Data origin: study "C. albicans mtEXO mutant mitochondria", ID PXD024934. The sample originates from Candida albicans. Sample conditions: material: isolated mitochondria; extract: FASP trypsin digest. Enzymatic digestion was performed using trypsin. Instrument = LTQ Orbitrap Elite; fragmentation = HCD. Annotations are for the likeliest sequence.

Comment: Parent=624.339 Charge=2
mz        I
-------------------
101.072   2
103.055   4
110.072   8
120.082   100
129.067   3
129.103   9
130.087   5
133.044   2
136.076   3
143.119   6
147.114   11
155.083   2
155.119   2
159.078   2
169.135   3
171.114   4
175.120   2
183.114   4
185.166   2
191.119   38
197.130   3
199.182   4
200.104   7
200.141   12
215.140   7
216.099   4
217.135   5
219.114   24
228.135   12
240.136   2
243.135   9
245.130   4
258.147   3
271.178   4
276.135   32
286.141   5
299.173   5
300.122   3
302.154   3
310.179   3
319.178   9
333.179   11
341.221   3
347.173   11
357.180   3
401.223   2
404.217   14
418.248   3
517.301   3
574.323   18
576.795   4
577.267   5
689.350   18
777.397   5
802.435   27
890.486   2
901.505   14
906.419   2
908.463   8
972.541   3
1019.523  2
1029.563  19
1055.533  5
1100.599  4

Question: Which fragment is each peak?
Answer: 147.114 is y1 +K, 333.179 is y3 +GE, 404.217 is y4 +A, 517.301 is y5 +L, 574.323 is y6 +G, 689.350 is y7 +D, 802.435 is y8 +L, 901.505 is y9 +V, 972.541 is y10 +A, 1029.563 is y11 +G, 1100.599 is y12 +A, 219.114 is b2 +FA, 276.135 is b3 +G, 347.173 is b4 +A, 129.103 is y1-H2O, 130.087 is y1-NH3, 258.147 is y2-H2O, 191.119 is a2, 319.178 is a4, 101.072 is internal AG-CO, 129.067 is internal AG, 143.119 is internal AV-CO, 171.114 is internal AV, 200.104 is internal AGA, 228.135 is internal GAV, 286.141 is internal LDG, 299.173 is internal AGAV, 341.221 is internal GAVL, 357.180 is internal DGLA, 120.082 is imm F

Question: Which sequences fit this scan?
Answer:
1. FAGAVLDGLAGEK	99%